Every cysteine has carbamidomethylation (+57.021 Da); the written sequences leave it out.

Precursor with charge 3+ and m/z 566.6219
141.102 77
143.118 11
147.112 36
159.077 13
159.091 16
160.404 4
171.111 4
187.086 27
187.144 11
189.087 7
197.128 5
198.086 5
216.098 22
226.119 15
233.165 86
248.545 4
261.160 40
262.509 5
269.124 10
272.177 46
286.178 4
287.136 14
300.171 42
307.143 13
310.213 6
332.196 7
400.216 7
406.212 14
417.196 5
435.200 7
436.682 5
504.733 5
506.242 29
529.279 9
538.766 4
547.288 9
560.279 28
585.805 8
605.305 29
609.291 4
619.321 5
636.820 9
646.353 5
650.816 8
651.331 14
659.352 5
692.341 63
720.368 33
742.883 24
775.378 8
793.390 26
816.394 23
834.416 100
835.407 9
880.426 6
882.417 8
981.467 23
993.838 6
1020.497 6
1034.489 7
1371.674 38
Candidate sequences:
1. LFASQVATSTSAQCVK, probability 99%
Molecular formula: C72H120N20O25S
Calculated monoisotopic mass: 1696.8454 Da
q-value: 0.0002
From protein: Short/branched chain specific acyl-CoA dehydrogenase, mitochondrial (acdh-1, H2KZG6)
Residues: 363-378
Species: Caenorhabditis elegans
Fragment ions:
y1	147.112
a2	233.165
b2	261.160
int. ASQ-H2O	269.124
int. ASQ	287.136
b3	332.196
int. QVAT	400.216
y3	406.212
b5-H2O	529.279
b5	547.288
y5	605.305
b6	646.353
y6	692.341
y7-H2O	775.378
y7	793.390
y8	880.426
y9	981.467
y10-H2O	1034.489

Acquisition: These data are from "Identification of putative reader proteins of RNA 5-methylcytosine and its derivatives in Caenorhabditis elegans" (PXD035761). This one is from Caenorhabditis elegans. The sample: material: whole worm lysate, RNA bait pulldown; time: gravid adult; medium: NGM plates with E. coli HB101. Digestion enzyme: trypsin. The instrument used was Q Exactive. Note that fragments of known charge are reported as if singly charged.